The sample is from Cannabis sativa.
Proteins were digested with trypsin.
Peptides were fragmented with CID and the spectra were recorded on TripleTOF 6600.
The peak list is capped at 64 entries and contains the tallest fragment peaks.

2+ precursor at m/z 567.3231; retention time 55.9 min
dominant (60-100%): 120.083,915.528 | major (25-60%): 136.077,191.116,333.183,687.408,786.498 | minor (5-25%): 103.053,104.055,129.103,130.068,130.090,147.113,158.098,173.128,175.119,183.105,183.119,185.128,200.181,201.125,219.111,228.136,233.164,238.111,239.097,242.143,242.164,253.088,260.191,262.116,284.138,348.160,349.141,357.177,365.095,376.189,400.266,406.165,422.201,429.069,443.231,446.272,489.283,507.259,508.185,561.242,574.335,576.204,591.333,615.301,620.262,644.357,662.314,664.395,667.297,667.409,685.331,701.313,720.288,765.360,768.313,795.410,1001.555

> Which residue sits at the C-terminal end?
The residue is lysine (K).

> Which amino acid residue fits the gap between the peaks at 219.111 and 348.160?
The peaks are 129.049 apart, matching glutamate (E) with residue mass 129.043.

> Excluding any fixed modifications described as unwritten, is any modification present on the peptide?
No, there is none to report.

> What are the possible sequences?
AFEVLQIWK (very high)

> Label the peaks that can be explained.
  147.113 y1 +K
  446.272 y3 +IW
  574.335 y4 +Q
  687.408 y5 +L
  786.498 y6 +V
  915.528 y7 +E
  219.111 b2 +AF
  348.160 b3 +E
  129.103 y1-H2O
  191.116 a2
  120.083 immonium F

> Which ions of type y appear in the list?
y1, y3, y4, y5, y6 and y7.